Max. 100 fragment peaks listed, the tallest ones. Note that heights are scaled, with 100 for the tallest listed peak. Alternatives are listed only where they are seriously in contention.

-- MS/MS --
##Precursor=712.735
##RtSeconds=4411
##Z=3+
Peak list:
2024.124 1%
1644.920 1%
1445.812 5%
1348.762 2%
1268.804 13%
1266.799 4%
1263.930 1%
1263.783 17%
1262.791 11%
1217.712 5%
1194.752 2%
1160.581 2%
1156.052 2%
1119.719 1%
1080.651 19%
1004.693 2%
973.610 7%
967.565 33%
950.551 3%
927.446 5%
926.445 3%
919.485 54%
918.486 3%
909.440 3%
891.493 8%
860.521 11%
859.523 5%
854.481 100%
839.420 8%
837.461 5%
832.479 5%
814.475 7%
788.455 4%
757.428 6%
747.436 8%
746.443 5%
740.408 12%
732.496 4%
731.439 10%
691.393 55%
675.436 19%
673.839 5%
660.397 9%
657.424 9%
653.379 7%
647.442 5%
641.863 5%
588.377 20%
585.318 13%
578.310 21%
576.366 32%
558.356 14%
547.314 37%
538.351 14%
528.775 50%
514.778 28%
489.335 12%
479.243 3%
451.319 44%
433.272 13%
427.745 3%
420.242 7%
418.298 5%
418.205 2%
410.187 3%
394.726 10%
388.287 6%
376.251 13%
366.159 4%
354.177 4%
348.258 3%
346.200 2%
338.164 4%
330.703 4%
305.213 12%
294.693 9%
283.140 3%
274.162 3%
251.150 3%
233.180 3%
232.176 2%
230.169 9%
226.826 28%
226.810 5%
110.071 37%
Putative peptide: [TMTpro]-SGEIPMHLLPGQAVNLR
Reliability: 0.99
Modifications: a TMTpro tag on the N-terminus; Molecular formula: C88[13C]7H159N25[15N]2O26S; Theoretical neutral mass: 2135.1846 Da; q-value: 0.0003; Order taken from the database: S1-E3, G11-R17
Explained peaks:
110.071,H immonium
251.150,internal-HL
283.140,internal-PGQ
305.213,tag ion
354.177,internal-PGQA
366.159,internal-PMH
427.745,y8++
479.243,internal-IPMH
528.775,b7++
578.310,b3
585.318,b8++
641.863,b9++
691.393,b4
740.408,y7-NH3
757.428,y7
788.455,b5
837.461,y8-NH3
854.481,y8
891.493,a6
919.485,b6
950.551,y9-NH3
967.565,y9
1080.651,y10
1217.712,y11
1348.762,y12
1445.812,y13

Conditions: The proteins underwent trypsin digestion. These spectra were measured on Orbitrap Fusion Lumos.